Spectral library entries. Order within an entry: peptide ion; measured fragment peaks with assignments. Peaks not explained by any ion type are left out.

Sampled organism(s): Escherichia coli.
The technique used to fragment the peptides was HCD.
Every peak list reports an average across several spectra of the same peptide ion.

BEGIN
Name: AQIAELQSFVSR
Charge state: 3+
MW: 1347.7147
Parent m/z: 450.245
101.072: 42% Imm-Q;
102.056: 15% Imm-E;
120.081: 88% Imm-F;
157.134: 17% internal IA-CO;
158.093: 10% y1-NH3;
173.093: 8% internal AE-CO;
175.120: 43% y1;
183.077: 27% b2-NH3;
185.129: 25% internal IA;
187.109: 7% internal VS;
200.104: 67% b2;
201.088: 22% internal AE;
207.114: 18% internal SF-CO;
235.108: 13% internal SF;
245.127: 17% y2-NH3;
262.152: 30% y2;
313.188: 23% b3;
344.192: 7% y3-NH3;
361.221: 49% y3;
384.226: 11% b4;
508.291: 33% y4;
513.269: 24% b5;
577.313: 7% y5-H2O;
595.322: 100% y5;
705.371: 12% y6-H2O;
706.356: 23% y6-NH3;
723.380: 16% y6
END
Match probability: 99%

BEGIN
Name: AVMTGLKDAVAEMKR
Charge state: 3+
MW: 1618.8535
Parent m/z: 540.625
143.118: 100% a2;
159.077: 3% internal TG;
175.119: 21% y1;
205.100: 6% internal MT-CO;
233.096: 7% internal MT;
242.186: 3% internal LK;
272.106: 5% internal MTG-H2O;
290.117: 7% internal MTG;
303.214: 4% y2;
317.671: 7% y5++;
375.205: 7% a4;
403.200: 4% b4;
434.255: 13% y3;
440.245: 4% y12+++;
483.924: 9% y13+++;
515.283: 3% y9-H2O++;
524.285: 15% y9++;
563.297: 15% y4;
580.830: 4% y10++;
609.338: 21% y11++;
634.334: 41% y5;
650.857: 4% y12-H2O++;
659.861: 45% y12++;
716.378: 10% y6-NH3;
725.381: 68% y13++;
733.403: 12% y6;
774.917: 4% y14++;
804.440: 15% y7;
887.466: 10% b9;
919.467: 33% y8;
1047.562: 14% y9;
1217.668: 3% y11
END
Match probability: 99%

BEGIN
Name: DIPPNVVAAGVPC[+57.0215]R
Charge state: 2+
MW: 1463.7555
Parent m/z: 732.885
143.118: 1% internal VA-CO;
169.133: 1% internal VP-CO;
171.113: 3% internal VA;
175.119: 5% y1;
195.113: 1% internal PP;
197.128: 1% internal VP;
201.123: 6% a2;
212.103: 3% internal PN;
228.134: 1% internal AGV;
229.118: 2% b2;
242.150: 2% internal VAA;
309.155: 3% internal PPN;
311.171: 3% internal PNV;
325.187: 1% internal AGVP;
408.224: 5% internal PPNV;
410.240: 1% internal PNVV;
415.176: 2% y3-NH3;
432.202: 6% y3;
507.293: 4% internal PPNVV;
570.302: 5% y11++;
578.331: 2% internal PPNVVA;
610.318: 2% y12-NH3++;
618.830: 100% y12++;
659.329: 6% y6;
730.366: 12% y7;
829.434: 12% y8;
928.503: 3% y9;
1042.546: 3% y10;
1139.599: 11% y11;
1236.652: 4% y12
END
Match probability: 99%

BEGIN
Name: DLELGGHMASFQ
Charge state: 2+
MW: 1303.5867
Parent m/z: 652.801
101.072: 4% Imm-Q;
102.056: 7% Imm-E;
104.053: 3% Imm-M;
110.072: 10% Imm-H;
120.081: 26% Imm-F;
130.050: 34% y1-NH3;
147.077: 54% y1;
201.124: 100% a2;
229.119: 48% b2;
252.109: 9% internal GGH;
269.107: 3% internal HM;
277.119: 3% y2-NH3;
294.145: 12% y2;
358.161: 19% b3;
365.194: 4% internal LGGH;
383.150: 8% internal GGHM;
694.352: 6% a7;
720.314: 3% y6;
722.347: 10% b7;
825.393: 3% a8;
834.356: 11% y8;
853.388: 9% b8;
924.425: 9% b9;
930.417: 3% y9-NH3;
947.442: 9% y9;
993.447: 11% b10-H2O;
1011.457: 6% b10;
1058.474: 3% y10-H2O;
1076.484: 4% y10;
1140.515: 3% b11-H2O
END
Match probability: 99%